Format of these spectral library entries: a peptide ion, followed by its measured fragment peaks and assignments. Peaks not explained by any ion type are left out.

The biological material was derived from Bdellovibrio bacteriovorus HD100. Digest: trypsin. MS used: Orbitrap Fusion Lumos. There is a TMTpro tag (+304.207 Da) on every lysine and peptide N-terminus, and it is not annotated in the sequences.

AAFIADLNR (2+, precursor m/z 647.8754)
175.119 21 y1
228.134 2 internal LN
272.135 11 y2-NH3
289.161 4 y2
300.155 4 internal IAD
305.214 5 cleaved tag
332.195 2 internal AFI
348.256 6 a1
376.251 18 b1
385.218 8 y3-NH3
402.245 100 y3
419.293 2 a2
447.223 2 internal FIAD
447.288 17 b2
500.245 6 y4-NH3
517.271 6 y4
566.360 3 a3
571.280 2 y5-NH3
588.309 6 y5
594.356 35 b3
638.868 5 p-H2O++
679.443 2 a4
701.393 7 y6
707.440 18 b4
778.478 6 b5
831.433 2 y7-NH3
848.460 8 y7
893.503 45 b6
919.496 16 y8
1006.587 3 b7
Match probability: 99%

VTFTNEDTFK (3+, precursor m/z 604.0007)
120.080 34 Imm-F
216.097 6 internal TN
221.128 9 internal TF-CO
226.081 5 internal NE-H2O
244.092 6 internal NE
249.123 4 internal TF
299.697 6 y2++
305.213 15 cleaved tag
359.118 4 internal NED
376.286 10 a1
404.281 44 b1
451.318 100 y1
460.166 3 internal TNED
487.318 17 b2-H2O
505.329 53 b2
580.375 3 y2-H2O
598.385 54 y2
624.405 10 a3
634.385 9 b3-H2O
652.397 37 b3
681.423 2 y3-H2O
699.435 21 y3
725.452 4 a4
735.434 11 b4-H2O
753.444 25 b4
796.450 5 y4-H2O
814.462 13 y4
839.496 2 a5
849.474 3 b5-H2O
867.485 14 b5
925.494 2 y5-H2O
943.507 2 y5
996.529 2 b6
1094.528 2 b7-NH3
1111.552 3 b7
1112.561 4 b7 isotope
1194.598 2 b8-H2O
Match probability: 99%

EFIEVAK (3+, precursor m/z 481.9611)
243.133 2 internal IE
261.682 3 y2++
305.214 7 cleaved tag
406.262 3 a1
434.256 40 b1
451.319 69 y1
522.356 90 y2
553.330 14 a2
563.316 1 b2-H2O
581.324 100 b2
621.424 21 y3
666.413 9 a3
694.408 51 b3
732.456 4 y4-H2O
750.465 7 y4
795.456 7 a4
823.450 67 b4
922.524 3 b5
Match probability: 99%